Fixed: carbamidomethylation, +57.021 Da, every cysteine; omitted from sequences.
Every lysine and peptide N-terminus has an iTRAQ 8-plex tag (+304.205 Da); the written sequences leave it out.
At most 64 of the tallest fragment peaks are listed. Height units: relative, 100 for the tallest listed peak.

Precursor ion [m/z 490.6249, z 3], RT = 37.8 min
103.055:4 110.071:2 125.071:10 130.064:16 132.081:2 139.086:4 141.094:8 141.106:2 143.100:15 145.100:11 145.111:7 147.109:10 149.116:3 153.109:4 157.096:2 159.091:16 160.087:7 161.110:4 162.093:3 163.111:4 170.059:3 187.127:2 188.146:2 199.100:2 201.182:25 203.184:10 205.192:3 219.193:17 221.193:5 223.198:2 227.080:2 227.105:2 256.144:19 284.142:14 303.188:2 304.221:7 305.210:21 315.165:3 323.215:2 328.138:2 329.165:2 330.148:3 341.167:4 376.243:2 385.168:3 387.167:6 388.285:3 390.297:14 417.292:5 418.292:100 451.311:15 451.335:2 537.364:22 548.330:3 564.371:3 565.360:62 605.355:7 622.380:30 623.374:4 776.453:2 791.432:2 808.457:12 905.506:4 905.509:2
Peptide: LFPWGNK
Match probability: 99%
Modified residues: only the fixed ones; Chemical formula: C57[13C]14H108N16[15N]2O15; Mass error: -8.4 ppm; Explained intensity: 52%; Bond coverage: 6 of 6; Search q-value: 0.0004; Taxon: Mus musculus; Neutral mass: 1468.853 Da
Identified fragments: 159.09: imm(W); 305.21: whole tag; 390.30: a1; 418.29: b1; 451.31: y1; 537.36: a2; 548.33: y2-NH3; 565.36: b2; 605.36: y3-NH3; 622.38: y3; 791.43: y4-NH3; 808.46: y4; 905.51: y5; 905.51: b5

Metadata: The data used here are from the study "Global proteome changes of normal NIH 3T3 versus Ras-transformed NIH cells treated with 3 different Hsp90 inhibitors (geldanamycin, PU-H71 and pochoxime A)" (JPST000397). Sample origin: Mus musculus. Sample conditions: material: cultured fibroblast cells; time: 24 h treatment; medium: DMEM with 10% fetal bovine serum; mixed in run: normal NIH-3T3 and Ras-transformed NIH-3T3 cells treated with vehicle (DMSO), geldanamycin, PU-H71 or pochoxime A. For digestion, trypsin was used. Source instrument: TripleTOF 5600.